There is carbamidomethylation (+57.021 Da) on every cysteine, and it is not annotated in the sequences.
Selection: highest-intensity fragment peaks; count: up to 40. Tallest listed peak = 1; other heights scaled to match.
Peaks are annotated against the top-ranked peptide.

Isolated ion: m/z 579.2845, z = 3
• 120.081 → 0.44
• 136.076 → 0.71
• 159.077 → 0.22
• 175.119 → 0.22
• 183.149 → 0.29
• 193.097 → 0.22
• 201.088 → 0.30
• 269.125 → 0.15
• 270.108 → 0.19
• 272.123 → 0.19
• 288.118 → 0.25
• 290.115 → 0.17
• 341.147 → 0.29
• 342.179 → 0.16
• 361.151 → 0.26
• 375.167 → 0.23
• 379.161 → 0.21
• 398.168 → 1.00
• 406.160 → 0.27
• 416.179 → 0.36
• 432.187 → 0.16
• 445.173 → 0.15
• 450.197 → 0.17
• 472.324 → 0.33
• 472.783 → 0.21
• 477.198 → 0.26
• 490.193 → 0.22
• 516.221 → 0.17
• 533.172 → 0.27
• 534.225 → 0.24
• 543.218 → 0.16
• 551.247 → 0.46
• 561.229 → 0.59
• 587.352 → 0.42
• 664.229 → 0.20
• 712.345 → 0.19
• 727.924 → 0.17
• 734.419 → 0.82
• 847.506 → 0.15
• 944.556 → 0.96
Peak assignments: 175.119 [y1]; 472.324 [y4]; 587.352 [y5]; 734.419 [y6]; 847.506 [y7]; 944.556 [y8]; 472.783 [y8^2]; 664.229 [b6]; 120.081 [imm(F)]
Putative IDs:
1) TDSDNMQPLFDAILR (prob. 0.99)
Modified residues: none; Molecular formula: C74H118N20O26S; Mass error: +4.0 ppm; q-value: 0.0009; Neutral mass: 1734.832 Da; Stretches of unproven order: T1-M6, A12-L14

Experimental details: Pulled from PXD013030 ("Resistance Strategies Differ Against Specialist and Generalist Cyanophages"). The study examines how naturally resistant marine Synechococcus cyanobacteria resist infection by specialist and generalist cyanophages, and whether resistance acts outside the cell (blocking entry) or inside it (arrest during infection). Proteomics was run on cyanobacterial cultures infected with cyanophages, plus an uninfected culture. The sample: organism: Synechococcus; treatment: cyanophage infection. Digestion enzyme: trypsin. Fragmentation: HCD; instrument: Q Exactive.